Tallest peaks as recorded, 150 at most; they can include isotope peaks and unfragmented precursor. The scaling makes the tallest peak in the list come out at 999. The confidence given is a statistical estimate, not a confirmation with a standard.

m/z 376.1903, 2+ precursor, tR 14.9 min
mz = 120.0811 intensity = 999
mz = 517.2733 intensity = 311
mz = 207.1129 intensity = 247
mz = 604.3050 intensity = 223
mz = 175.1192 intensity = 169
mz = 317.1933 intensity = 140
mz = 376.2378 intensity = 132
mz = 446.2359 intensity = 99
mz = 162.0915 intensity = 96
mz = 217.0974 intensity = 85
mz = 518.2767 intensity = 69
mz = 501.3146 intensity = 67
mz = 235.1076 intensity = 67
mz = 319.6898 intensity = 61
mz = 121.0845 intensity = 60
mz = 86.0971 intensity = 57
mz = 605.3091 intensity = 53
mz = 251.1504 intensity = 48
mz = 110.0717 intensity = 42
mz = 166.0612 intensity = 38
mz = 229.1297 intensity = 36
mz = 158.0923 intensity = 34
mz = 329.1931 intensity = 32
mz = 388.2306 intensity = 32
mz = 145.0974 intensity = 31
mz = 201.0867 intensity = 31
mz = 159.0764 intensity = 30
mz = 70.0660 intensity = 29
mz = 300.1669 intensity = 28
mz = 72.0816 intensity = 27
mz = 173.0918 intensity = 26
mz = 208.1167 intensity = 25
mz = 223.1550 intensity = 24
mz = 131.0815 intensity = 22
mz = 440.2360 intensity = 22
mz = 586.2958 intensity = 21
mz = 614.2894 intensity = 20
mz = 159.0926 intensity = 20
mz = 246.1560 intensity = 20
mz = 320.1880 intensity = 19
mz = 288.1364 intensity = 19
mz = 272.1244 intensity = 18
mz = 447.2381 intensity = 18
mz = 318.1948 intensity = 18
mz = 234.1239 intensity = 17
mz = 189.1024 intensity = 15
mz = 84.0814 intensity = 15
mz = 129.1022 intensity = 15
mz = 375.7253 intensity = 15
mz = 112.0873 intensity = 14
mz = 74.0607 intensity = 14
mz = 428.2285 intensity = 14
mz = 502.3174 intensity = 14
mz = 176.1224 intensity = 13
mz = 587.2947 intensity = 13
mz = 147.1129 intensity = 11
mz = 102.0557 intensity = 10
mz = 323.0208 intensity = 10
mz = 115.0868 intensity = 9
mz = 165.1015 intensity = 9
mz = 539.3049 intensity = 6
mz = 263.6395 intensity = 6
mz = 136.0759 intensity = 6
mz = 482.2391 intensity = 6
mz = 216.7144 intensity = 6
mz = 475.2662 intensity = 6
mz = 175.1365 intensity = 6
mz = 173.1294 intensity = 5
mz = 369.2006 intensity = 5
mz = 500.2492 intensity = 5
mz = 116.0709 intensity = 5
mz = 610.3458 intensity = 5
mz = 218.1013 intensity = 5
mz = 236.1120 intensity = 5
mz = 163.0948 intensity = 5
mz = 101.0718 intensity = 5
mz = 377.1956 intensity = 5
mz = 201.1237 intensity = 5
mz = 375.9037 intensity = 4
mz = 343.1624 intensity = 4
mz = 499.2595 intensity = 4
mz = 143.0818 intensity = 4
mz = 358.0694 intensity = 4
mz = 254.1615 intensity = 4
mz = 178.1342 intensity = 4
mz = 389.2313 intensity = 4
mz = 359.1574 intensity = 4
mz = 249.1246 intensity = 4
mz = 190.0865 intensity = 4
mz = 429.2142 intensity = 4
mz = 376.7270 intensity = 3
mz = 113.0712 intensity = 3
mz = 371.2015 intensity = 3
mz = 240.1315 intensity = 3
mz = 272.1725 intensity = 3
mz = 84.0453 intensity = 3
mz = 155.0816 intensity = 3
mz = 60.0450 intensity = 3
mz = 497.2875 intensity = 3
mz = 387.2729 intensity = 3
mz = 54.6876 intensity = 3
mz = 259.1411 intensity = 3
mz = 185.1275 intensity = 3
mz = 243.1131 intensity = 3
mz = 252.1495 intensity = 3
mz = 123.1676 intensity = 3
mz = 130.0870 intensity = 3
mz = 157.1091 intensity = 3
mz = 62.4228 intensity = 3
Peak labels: 60.0450 is S immonium; 84.0453 is E-18 immonium; 102.0557 is E immonium; 112.0873 is R-17 immonium; 115.0868 is int(AA-28); 120.0811 is F immonium; 121.0845 is F immonium 13C; 131.0815 is int(SA-28); 143.0818 is int(AA); 157.1091 is y1-18; 158.0923 is y1-17; 159.0764 is int(SA); 175.1192 is y1; 176.1224 is y1 13C; 201.0867 is int(AE); 207.1129 is a2; 208.1167 is a2 13C; 217.0974 is b2-18; 218.1013 is b2-18 13C; 229.1297 is y2-17; 235.1076 is b2; 236.1120 is b2 13C; 246.1560 is y2; 259.1411 is y5^2+; 272.1244 is int(AEA); 288.1364 is b3-18; 300.1669 is y3-17; 317.1933 is y3; 318.1948 is y3 13C; 343.1624 is int(AEAA); 359.1574 is int(SAEA); 428.2285 is y4-18; 429.2142 is y4-17; 446.2359 is y4; 447.2381 is y4 13C; 499.2595 is y5-18; 500.2492 is y5-17; 517.2733 is y5; 518.2767 is y5 13C; 586.2958 is y6-18; 587.2947 is y6-18 13C; 604.3050 is y6; 605.3091 is y6 13C
First choice: FSAEAAR
How sure: 99%
Could also be: -
Modified residues: none
Molecular formula: C32H50N10O11
Calculated mass: 750.3661 Da
Matched intensity: 73%
Protein match: Clp R domain-containing protein (FRAAL0118, Q0RUE2)
Protein's organism: Frankia alni
Observed mass: 750.366 Da
Probable second peptide in the scan: TASGSLAVAGHR [z=3] - 173.0918 is b2; 369.2006 is y3; 440.2360 is y4; 539.3049 is y5; 610.3458 is y6

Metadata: The sample comes from Frankia alni ACN14a. The sample: strain: ACN14a. enzyme=trypsin. Analysis was carried out on Q Exactive.